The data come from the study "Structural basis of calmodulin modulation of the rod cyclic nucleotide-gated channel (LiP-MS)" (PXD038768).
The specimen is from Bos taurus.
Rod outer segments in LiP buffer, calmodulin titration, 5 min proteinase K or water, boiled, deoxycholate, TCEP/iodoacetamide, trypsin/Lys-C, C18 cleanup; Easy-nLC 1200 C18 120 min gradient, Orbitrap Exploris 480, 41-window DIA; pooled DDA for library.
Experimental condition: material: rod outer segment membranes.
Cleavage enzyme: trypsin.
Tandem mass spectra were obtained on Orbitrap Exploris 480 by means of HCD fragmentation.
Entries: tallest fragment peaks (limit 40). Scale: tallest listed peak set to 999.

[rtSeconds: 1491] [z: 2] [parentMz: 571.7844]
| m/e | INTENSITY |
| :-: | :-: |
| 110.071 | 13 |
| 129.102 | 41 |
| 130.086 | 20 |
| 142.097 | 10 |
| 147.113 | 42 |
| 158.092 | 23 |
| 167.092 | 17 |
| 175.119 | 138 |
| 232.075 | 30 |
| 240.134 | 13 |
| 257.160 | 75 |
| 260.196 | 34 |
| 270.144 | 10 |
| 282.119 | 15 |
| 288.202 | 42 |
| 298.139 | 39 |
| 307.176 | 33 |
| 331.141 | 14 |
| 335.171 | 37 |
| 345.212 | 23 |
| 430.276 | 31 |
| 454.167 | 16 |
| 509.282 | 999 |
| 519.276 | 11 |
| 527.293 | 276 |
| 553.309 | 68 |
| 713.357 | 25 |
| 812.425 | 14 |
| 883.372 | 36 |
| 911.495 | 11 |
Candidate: AC[+57.0215]VVH[+57.0215]GSDLK (unlikely)
Observed mass: 1141.554 Da
Ions assigned:
147.11  y1
260.20  y2
519.28  y5
713.36  y6
812.43  y7
911.50  y8
232.08  b2
331.14  b3
883.37  b8
129.10  y1-H2O
130.09  y1-NH3
110.07  Imm-H